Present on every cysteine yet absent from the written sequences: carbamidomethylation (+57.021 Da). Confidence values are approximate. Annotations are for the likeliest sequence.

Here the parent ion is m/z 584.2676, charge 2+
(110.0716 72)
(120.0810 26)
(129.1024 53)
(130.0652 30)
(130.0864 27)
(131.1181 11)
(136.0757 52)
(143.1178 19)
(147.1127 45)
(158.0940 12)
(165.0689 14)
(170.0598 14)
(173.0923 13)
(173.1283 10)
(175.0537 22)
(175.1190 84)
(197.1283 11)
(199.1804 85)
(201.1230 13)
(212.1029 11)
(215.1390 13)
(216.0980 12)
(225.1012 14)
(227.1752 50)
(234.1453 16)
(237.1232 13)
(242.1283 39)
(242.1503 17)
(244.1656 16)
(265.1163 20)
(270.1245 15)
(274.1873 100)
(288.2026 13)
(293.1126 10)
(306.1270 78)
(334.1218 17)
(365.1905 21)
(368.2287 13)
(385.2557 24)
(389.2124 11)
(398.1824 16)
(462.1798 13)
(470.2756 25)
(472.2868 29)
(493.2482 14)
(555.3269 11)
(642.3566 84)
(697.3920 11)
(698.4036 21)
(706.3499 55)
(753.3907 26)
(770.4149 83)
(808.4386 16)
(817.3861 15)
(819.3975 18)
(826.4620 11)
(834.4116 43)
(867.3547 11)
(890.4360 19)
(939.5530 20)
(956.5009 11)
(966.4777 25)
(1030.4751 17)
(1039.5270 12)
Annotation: 158.09 (y(1)-NH3) | 175.12 (y(1)) | 270.12 (b(2)-CH4SO) | 288.20 (y(2)) | 306.13 (a(2)) | 334.12 (b(2)) | 368.23 (y(3)-NH3) | 385.26 (y(3)) | 398.18 (b(3)-CH4SO) | 462.18 (b(3)) | 472.29 (y(4)) | 555.33 (y(5)-CH4SO) | 642.36 (y(6)-CH4SO) | 706.35 (y(6)) | 770.41 (y(7)-CH4SO) | 817.39 (y(7)-NH3) | 834.41 (y(7))
Candidate: M(+15.99)WQSM(+15.99)SPLR, probability 0.99
Mods: oxidation on M1 and oxidation on M5; Elemental formula: C49H78N14O15S2; Monoisotopic mass: 1166.5213 Da; Precursor mass error: -0.5 ppm; Backbone bonds with an ion: 6 of 8; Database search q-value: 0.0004; Neutral mass: 1166.521 Da; Residues the ladder does not order: M1-W2, S4-M5

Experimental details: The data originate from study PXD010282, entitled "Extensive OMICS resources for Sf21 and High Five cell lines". Species in the dataset: Spodoptera frugiperda and Trichoplusia ni. The sample: strain: Sf21; material: cells; extract: tryptic peptides, high pH reversed-phase prefractionated; method: MaxQuant Andromeda peak list, HCD FTMS. Digested with trypsin. Fragments with a clear isotope pattern were recalculated as singly charged ions.